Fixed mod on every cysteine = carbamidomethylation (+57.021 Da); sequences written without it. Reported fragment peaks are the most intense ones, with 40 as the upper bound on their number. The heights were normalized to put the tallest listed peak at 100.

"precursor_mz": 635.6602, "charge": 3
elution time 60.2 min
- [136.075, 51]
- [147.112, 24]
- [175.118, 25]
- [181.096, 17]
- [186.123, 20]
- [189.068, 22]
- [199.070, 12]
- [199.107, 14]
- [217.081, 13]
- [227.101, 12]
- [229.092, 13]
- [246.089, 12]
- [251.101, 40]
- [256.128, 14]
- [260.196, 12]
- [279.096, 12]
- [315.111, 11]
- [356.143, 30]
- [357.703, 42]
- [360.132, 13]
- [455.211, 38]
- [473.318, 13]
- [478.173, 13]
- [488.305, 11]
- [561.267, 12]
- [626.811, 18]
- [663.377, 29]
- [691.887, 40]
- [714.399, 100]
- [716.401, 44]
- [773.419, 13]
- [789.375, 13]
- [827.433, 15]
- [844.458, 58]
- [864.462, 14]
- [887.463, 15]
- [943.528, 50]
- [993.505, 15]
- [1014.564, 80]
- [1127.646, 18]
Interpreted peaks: 175.118 [y1 +R]; 473.318 [y4 +AVK]; 716.401 [y6 +NE]; 844.458 [y7 +Q]; 943.528 [y8 +V]; 1014.564 [y9 +A]; 1127.646 [y10 +I]; 663.377 [y12²⁺ +PT]; 691.887 [y13²⁺ +G]; 773.419 [y14²⁺ +Y]; 887.463 [y17²⁺ +GGN]; 189.068 [b2 +MG]; 246.089 [b3 +G]; 360.132 [b4 +N]; 827.433 [y7-NH3]; 181.096 [int(PT-H2O)]; 199.107 [int(PT)]; 229.092 [int(GGN)]; 256.128 [int(GPT)]; 136.075 [imm. Y]
Match: MGGNYGPTIAVQNEAVKR, firm
Modified residues: none | Elemental formula: C81H133N25O26S | Theoretical neutral mass: 1903.9574 Da | Precursor error: +0.7 ppm | Source protein: Branched-chain-amino-acid aminotransferase (BCAT2, A0A671XD21) | Location: 275-292 | Neutral mass: 1903.959 Da | Stretches of unproven order: P7-T8, N13-E14, A15-K17
Apparently also in the isolation window: GKVEM[Oxidation]IDEGSEPEEVIK, charge 3, m/z 635.64; its peaks: 147.112 [y1]; 186.123 [b2]; 260.196 [y2]; 488.305 [y4]; 561.267 [b5]; 714.399 [y6]; 789.375 [b7]

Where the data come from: The specimen is from Sparus aurata. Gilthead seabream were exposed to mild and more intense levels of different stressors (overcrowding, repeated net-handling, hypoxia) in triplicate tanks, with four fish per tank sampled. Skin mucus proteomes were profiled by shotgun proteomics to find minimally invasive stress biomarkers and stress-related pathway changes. Protease for the digest: trypsin. The instrument used was Q Exactive.